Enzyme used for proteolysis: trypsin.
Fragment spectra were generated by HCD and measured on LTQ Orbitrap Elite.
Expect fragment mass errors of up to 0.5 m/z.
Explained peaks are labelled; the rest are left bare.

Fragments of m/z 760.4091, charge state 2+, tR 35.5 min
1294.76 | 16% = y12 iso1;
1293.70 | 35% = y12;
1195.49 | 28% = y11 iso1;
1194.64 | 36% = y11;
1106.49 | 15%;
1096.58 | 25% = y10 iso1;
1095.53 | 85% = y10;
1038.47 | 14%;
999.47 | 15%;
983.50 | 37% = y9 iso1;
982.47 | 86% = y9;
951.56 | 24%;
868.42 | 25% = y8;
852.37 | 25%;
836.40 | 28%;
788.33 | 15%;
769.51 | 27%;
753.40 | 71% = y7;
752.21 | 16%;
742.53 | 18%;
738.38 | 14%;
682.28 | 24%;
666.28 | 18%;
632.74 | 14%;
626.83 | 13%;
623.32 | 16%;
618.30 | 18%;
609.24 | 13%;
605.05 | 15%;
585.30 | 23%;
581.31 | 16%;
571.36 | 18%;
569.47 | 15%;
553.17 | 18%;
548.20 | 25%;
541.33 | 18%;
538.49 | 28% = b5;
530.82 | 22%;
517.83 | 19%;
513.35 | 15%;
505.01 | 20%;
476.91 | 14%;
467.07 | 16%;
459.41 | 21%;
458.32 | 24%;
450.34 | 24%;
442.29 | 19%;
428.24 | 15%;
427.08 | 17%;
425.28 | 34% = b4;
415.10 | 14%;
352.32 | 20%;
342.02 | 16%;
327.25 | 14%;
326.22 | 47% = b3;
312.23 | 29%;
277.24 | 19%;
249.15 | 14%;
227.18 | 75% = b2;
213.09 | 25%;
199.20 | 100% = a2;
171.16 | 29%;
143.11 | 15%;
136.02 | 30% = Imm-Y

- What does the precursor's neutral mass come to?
  The neutral mass is 1518.804 Da, from (m/z − 1.00728) × 2.

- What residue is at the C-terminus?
  That is arginine (R).

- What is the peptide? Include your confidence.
  IIVVLNDGTGYEAR [99%]

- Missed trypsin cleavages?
  No site was missed.

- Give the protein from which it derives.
  Peptidase S1 and S6 chymotrypsin/Hap (Ccel_1719, B8I2S7, Ruminiclostridium cellulolyticum), residues 135 to 148.